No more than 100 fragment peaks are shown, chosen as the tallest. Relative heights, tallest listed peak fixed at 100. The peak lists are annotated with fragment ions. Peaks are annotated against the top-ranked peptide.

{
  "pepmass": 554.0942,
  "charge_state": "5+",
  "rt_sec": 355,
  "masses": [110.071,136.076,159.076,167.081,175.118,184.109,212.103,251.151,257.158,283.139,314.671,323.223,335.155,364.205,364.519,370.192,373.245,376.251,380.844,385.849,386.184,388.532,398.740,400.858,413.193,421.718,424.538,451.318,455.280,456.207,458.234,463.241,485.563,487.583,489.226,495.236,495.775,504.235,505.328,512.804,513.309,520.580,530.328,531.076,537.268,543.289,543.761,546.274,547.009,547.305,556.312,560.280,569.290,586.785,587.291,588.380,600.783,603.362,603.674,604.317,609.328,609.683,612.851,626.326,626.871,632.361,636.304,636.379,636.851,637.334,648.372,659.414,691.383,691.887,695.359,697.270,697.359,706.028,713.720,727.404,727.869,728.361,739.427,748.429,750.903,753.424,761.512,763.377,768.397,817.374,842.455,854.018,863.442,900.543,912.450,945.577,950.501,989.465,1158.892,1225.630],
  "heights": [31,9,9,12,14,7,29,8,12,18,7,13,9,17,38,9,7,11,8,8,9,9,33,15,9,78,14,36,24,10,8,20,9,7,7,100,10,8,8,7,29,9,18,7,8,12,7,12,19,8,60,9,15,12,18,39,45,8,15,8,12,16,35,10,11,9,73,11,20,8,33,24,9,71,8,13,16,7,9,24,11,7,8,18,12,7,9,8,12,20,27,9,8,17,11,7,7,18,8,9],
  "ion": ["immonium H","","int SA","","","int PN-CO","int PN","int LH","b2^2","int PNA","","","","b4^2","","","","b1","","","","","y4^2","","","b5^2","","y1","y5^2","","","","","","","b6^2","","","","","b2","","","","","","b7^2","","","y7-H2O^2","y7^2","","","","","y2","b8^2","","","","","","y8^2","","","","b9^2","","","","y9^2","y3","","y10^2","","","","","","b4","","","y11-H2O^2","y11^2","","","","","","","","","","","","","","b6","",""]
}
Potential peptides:
1) (+304.21)-AHVDDM(+15.99)PNALSALSDLHAHK(+304.21) [99%]
Chemical formula: C107[13C]14H194N30[15N]4O37S
Monoisotopic mass: 2765.4416 Da
Mass error: -2.5 ppm
Explained intensity: 53%
Bonds covered: 17 of 19
Protein match: Hemoglobin subunit alpha (HBA1, P69905)
Location: 72-91
Species: Homo sapiens
Neutral mass: 2765.435 Da
Cleavage: one end was not made by the enzyme
Stretches of unproven order: V3-D4, S14-D15

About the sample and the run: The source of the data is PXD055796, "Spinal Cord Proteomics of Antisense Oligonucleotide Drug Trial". Taxon: Homo sapiens. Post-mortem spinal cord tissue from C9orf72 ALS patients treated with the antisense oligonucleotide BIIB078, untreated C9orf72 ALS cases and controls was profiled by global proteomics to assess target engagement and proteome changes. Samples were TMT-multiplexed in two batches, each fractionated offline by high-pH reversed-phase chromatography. Sample conditions: run type: fraction series; material: spinal cord tissue; extract: high-pH reversed-phase peptide fraction; fraction: 87. The protease here was trypsin. Fragmentation was carried out by HCD, with Orbitrap Astral as the instrument.